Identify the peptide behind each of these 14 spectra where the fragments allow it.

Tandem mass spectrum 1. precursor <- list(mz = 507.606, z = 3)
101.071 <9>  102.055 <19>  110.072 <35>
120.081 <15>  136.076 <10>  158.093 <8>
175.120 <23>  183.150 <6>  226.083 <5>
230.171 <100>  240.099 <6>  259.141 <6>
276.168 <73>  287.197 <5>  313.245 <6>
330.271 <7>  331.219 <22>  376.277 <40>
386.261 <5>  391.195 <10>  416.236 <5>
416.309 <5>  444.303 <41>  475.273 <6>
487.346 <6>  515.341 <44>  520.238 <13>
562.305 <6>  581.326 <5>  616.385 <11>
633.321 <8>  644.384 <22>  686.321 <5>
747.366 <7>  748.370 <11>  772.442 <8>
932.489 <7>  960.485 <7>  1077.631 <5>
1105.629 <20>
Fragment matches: immonium Q (101.071) | immonium E (102.055) | y1-NH3 (158.093) | y1 (175.120) | cleaved tag (230.171) | y2-NH3 (259.141) | y2 (276.168) | b1 (331.219) | y3 (391.195) | a2 (416.309) | b2 (444.303) | a3 (487.346) | b3 (515.341) | y4 (520.238) | a4 (616.385) | y5 (633.321) | b4 (644.384) | y6 (747.366) | y6 iso1 (748.370) | b5 (772.442)
Candidates:
1. [TMT6plex]-TLAEQNLEDTR picked at isotope +2 [99%]
Cleavages seen: 10 of 10
Stretches of unproven order: none

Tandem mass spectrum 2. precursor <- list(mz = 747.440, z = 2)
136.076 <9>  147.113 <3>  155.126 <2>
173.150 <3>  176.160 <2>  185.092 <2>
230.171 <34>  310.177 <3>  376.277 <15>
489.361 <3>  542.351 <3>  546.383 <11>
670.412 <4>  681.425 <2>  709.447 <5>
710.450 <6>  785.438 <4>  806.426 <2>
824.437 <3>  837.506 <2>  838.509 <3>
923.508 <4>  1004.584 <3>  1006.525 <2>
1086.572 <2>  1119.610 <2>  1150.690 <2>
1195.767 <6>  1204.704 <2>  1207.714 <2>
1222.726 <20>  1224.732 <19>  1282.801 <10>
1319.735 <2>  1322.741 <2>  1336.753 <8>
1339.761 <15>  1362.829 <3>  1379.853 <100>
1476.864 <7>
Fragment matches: immonium Y (136.076) | a2 (185.092) | cleaved tag (230.171) | y1 (376.277) | y2 (489.361) | y3 (546.383) | y4 (709.447) | b5 (785.438) | y5 (837.506)
Candidates:
1. DPSK[TMT6plex]QYGLK[TMT6plex] [99%]
Cleavages seen: 5 of 8
Stretches of unproven order: D1-K4

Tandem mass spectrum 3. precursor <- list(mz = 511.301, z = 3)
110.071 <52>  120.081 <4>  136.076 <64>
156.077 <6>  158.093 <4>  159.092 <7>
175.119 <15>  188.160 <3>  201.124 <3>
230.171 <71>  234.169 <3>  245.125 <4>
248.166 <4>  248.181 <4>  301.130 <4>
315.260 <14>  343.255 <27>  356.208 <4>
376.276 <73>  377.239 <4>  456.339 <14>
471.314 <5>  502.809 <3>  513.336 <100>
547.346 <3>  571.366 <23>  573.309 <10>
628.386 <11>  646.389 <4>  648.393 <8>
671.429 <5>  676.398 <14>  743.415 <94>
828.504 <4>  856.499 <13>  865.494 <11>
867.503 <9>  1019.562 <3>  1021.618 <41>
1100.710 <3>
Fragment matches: immonium H (110.071) | immonium Y (136.076) | cleaved tag (230.171) | internal YH (301.130) | a1 (315.260) | b1 (343.255) | y1 (376.276) | b2 (456.339) | y2 (513.336) | b3 (571.366) | b4 (628.386) | y3 (676.398) | b5 (743.415) | a6 (828.504) | b6 (856.499) | b7 (1019.562)
Candidates:
1. [TMT6plex]-ILDGDLYHK[TMT6plex] [99%]
Cleavages seen: 8 of 8
Stretches of unproven order: none

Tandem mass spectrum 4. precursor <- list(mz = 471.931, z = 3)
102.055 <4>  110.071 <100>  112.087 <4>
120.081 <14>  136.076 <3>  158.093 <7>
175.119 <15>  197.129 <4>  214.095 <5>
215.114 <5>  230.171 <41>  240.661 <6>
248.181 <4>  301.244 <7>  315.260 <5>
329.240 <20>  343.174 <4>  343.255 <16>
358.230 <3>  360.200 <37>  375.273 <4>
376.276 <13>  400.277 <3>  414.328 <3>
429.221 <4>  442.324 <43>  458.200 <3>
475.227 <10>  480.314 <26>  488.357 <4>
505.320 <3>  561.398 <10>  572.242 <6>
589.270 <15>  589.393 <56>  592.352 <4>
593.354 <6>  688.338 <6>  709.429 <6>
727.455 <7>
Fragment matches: immonium H (110.071) | immonium R-NH3 (112.087) | immonium F (120.081) | y1-NH3 (158.093) | y1 (175.119) | y2-NH3 (215.114) | cleaved tag (230.171) | a1 (301.244) | b1 (329.240) | y4-NH3 (343.174) | y4 (360.200) | a2 (414.328) | b2 (442.324) | y5-NH3 (458.200) | y5 (475.227) | a3 (561.398) | y6-NH3 (572.242) | y6 (589.270) | b3 (589.393) | y7 (688.338)
Candidates:
1. [TMT6plex]-VLFHVNN[Deamidated]GAGR [99%]
Cleavages seen: 8 of 10
Stretches of unproven order: G8-G10

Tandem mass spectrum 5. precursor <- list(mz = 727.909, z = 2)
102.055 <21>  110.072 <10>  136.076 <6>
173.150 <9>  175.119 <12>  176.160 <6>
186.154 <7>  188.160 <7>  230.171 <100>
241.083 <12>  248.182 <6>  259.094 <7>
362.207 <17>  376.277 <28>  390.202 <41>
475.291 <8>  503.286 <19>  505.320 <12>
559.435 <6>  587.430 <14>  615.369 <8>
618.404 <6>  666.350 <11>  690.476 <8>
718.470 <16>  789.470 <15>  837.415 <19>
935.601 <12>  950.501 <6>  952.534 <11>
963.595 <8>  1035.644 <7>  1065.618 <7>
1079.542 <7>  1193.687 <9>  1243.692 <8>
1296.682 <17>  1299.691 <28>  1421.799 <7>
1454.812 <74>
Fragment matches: immonium E (102.055) | immonium Y (136.076) | cleaved tag (230.171) | a1 (362.207) | y1 (376.277) | b1 (390.202) | a2 (475.291) | b2 (503.286) | y2 (505.320) | y3 (618.404) | b3 (666.350) | y5 (789.470) | b5 (837.415) | b6 (950.501) | y6 (952.534) | y7 (1065.618) | b7 (1079.542) | precursor (1454.812)
Candidates:
1. [TMT6plex]-C[Carbamidomethyl]LYGNIEK[TMT6plex] [99%]
Cleavages seen: 6 of 7
Stretches of unproven order: G4-N5

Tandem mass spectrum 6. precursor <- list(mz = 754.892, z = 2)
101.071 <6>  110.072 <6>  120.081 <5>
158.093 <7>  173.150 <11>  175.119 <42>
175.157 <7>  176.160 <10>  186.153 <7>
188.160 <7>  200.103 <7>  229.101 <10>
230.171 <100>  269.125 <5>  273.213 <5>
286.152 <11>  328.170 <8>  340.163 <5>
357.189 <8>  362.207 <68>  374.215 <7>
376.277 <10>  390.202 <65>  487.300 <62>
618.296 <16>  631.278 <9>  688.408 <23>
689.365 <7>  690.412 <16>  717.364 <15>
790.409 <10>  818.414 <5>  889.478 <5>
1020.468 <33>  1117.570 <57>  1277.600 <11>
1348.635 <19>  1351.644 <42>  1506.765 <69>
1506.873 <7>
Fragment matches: immonium Q (101.071) | y1-NH3 (158.093) | y1 (175.119) | internal AQ (200.103) | internal PM (229.101) | cleaved tag (230.171) | y2-NH3 (286.152) | internal PMV (328.170) | y3-NH3 (357.189) | a1 (362.207) | y3 (374.215) | b1 (390.202) | y4 (487.300) | b3 (618.296) | internal PMVTSD (631.278) | y6 (689.365) | b4 (717.364) | y7 (790.409) | b5 (818.414) | y8 (889.478) | b7 (1020.468) | y10 (1117.570) | precursor (1506.765)
Candidates:
1. [TMT6plex]-C[Carbamidomethyl]PMVTSDIAQR picked at isotope +2 [90%]
Cleavages seen: 7 of 10
Stretches of unproven order: P2-M3, S6-D7, A9-Q10

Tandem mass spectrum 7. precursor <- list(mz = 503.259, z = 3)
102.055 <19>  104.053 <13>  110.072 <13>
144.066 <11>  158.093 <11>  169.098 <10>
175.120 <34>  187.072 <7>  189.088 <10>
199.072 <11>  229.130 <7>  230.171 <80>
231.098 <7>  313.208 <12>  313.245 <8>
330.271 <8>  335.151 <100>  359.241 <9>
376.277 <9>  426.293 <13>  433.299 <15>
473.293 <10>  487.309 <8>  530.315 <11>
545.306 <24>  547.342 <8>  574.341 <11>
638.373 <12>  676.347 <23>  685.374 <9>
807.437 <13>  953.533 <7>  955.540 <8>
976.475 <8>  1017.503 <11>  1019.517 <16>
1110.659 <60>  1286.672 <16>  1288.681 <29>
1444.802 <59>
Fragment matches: immonium E (102.055) | immonium M (104.053) | y1-NH3 (158.093) | y1 (175.120) | a2 (189.088) | b2-H2O (199.072) | y2-NH3 (229.130) | cleaved tag (230.171) | y3 (359.241) | y5 (545.306) | b3 (574.341) | y6 (676.347) | b4-H2O (685.374)
Candidates:
1. DTK[TMT6plex]EEMGELAR [98%]
Cleavages seen: 5 of 10
Stretches of unproven order: D1-K3, G7-E8, L9-A10

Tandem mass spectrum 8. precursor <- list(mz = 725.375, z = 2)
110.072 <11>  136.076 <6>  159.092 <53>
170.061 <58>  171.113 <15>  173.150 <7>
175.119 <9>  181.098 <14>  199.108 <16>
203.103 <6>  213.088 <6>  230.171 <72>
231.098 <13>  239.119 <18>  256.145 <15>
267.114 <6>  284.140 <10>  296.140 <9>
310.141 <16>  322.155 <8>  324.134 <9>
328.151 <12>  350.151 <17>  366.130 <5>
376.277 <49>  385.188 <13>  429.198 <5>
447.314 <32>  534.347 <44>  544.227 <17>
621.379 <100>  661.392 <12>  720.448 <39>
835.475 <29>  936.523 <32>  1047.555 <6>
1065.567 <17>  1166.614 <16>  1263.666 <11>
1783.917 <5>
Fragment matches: immonium W (159.092) | internal PT-CO (171.113) | internal PT-H2O (181.098) | internal PT (199.108) | internal TE-CO (203.103) | internal TE-H2O (213.088) | cleaved tag (230.171) | internal TE (231.098) | a2 (256.145) | b2 (284.140) | internal PTE-H2O (310.141) | internal PTE (328.151) | y1 (376.277) | b3 (385.188) | internal PTET (429.198) | y2 (447.314) | y3 (534.347) | internal PTETD (544.227) | y4 (621.379) | y5 (720.448) | y6 (835.475) | y7 (936.523) | y8-H2O (1047.555) | y8 (1065.567) | y9 (1166.614) | y10 (1263.666)
Candidates:
1. WPTETDVSSAK[TMT6plex] [99%]
Cleavages seen: 10 of 10
Stretches of unproven order: none

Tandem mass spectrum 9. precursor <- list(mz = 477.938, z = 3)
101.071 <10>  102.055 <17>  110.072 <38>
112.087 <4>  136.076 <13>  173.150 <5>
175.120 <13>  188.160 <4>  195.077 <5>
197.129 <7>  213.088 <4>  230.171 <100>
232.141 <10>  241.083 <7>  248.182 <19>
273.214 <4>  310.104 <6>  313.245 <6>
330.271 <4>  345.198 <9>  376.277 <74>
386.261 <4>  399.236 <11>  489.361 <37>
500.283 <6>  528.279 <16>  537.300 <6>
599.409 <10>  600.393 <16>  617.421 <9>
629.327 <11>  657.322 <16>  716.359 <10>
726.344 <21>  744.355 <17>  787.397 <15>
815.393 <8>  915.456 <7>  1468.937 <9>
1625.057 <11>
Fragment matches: immonium Q (101.071) | immonium E (102.055) | immonium R-NH3 (112.087) | cleaved tag (230.171) | y7^3 (345.198) | y1 (376.277) | b3 (399.236) | y2 (489.361) | a4 (500.283) | b4 (528.279) | y3-H2O (599.409) | y3-NH3 (600.393) | y3 (617.421) | a5 (629.327) | b5 (657.322) | a6 (716.359) | b6-H2O (726.344) | b6 (744.355) | a7 (787.397) | b7 (815.393)
Candidates:
1. RLEEESAQLK[TMT6plex] [99%]
Cleavages seen: 7 of 9
Stretches of unproven order: R1-E3

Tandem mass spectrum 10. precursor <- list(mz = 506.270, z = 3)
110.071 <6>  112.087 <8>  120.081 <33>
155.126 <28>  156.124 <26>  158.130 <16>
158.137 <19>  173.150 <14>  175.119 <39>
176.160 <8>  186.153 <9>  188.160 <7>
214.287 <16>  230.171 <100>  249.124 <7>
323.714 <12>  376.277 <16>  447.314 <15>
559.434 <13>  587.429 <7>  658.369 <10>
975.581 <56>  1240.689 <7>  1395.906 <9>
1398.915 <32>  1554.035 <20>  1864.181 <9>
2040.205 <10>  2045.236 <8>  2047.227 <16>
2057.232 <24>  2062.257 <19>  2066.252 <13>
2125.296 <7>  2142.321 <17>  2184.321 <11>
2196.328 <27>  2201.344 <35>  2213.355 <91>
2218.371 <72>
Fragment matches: immonium R-NH3 (112.087) | immonium F (120.081) | cleaved tag (230.171) | a2 (249.124) | y1 (376.277) | y2 (447.314) | y10 (1240.689)
Candidates:
1. FEGRPVPDGDAK[TMT6plex] [70%]

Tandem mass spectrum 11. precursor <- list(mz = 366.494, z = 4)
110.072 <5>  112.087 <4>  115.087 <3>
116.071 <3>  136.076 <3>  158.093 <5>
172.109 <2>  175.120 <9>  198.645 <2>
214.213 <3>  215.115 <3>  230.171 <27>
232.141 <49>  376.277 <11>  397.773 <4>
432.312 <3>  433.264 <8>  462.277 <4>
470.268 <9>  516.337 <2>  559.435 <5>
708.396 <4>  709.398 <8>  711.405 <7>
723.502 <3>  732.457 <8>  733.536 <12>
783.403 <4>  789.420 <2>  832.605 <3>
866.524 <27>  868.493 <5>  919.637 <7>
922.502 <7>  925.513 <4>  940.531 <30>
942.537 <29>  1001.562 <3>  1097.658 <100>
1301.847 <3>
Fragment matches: cleaved tag (230.171) | y1 (376.277) | a3 (516.337) | y2 (733.536) | y3 (832.605) | y4 (919.637)
Candidates:
1. [TMT6plex]-KGESVK[TMT6plex]K[TMT6plex] [65%]
2. K[TMT6plex]GESVK[TMT6plex]K[TMT6plex] [10%]

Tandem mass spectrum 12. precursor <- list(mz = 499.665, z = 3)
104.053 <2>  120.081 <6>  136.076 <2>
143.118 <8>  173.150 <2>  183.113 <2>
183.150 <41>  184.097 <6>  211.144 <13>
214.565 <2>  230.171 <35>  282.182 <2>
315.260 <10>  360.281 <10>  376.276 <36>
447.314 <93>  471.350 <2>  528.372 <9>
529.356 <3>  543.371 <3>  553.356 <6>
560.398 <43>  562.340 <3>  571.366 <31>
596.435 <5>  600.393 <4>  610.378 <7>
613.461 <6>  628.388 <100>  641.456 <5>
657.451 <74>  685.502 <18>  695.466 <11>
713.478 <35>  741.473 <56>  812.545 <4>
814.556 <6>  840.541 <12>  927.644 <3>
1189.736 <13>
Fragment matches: internal PL-CO (183.150) | internal PL (211.144) | cleaved tag (230.171) | internal PLA (282.182) | a1 (315.260) | y1 (376.276) | y2 (447.314) | a2 (543.371) | b2-H2O (553.356) | y3 (560.398) | b2 (571.366) | a3 (600.393) | b3-H2O (610.378) | b3 (628.388) | y4 (657.451) | a4 (713.478) | b4 (741.473) | a5 (812.545) | b5 (840.541)
Candidates:
1. [TMT6plex]-LK[Succinyl]GIVPLAK[TMT6plex] [90%]
Cleavages seen: 7 of 8
Stretches of unproven order: L1-K2

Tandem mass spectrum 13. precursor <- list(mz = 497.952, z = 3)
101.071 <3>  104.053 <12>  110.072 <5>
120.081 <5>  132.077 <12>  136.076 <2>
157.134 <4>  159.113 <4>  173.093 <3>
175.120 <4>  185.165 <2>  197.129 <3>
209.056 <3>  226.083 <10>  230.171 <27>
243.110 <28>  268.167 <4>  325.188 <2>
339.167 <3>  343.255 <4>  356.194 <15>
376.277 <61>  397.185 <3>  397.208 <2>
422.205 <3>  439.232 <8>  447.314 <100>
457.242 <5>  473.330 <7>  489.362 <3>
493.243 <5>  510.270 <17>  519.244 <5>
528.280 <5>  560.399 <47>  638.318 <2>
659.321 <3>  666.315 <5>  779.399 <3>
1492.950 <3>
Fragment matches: immonium Q (101.071) | immonium M (104.053) | internal TA (173.093) | b2-NH3 (226.083) | cleaved tag (230.171) | b2 (243.110) | b3-NH3 (339.167) | b3 (356.194) | y1 (376.277) | b4-H2O (439.232) | y2 (447.314) | b4 (457.242) | b5-H2O (510.270) | b5 (528.280) | y3 (560.399) | b6 (659.321)
Candidates:
1. NQLTAMSSVLAK[TMT6plex] [99%]
Cleavages seen: 8 of 11
Stretches of unproven order: N1-Q2, S7-V9

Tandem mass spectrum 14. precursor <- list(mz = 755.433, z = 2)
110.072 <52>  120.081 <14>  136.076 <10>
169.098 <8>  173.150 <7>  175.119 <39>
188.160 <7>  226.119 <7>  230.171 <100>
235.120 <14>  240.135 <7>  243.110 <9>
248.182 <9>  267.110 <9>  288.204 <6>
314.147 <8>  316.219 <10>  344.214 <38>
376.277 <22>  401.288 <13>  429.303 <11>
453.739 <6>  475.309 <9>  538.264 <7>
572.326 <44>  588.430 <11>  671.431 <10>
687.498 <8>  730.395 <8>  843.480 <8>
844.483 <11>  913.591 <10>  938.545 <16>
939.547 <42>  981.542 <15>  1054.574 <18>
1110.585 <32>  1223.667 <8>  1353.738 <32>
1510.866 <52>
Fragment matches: immonium H (110.072) | y1 (175.119) | cleaved tag (230.171) | y2 (288.204) | a1 (316.219) | b1 (344.214) | y3 (401.288) | a2 (429.303) | b3 (572.326) | b5 (730.395) | b6 (843.480) | y8 (938.545)
Candidates:
1. [TMT6plex]-NLN[Deamidated]GTLHELLR [99%]
Cleavages seen: 7 of 10
Stretches of unproven order: L2-N3, G4-T5, H7-E8

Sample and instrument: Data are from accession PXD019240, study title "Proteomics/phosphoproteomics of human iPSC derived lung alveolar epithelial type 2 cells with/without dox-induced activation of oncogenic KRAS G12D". Species sampled: Homo sapiens. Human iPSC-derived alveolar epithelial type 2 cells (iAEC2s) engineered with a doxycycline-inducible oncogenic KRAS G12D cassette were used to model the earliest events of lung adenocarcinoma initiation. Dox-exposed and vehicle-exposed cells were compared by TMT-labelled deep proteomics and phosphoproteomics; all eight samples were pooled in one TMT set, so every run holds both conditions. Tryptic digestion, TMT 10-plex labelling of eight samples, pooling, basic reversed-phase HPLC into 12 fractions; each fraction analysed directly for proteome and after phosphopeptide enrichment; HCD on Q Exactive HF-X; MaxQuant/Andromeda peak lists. Enzyme: trypsin. The instrument was Q Exactive HF-X. These are deconvoluted peaks, so an ion of higher charge, the precursor included, can appear at its 1+ m/z.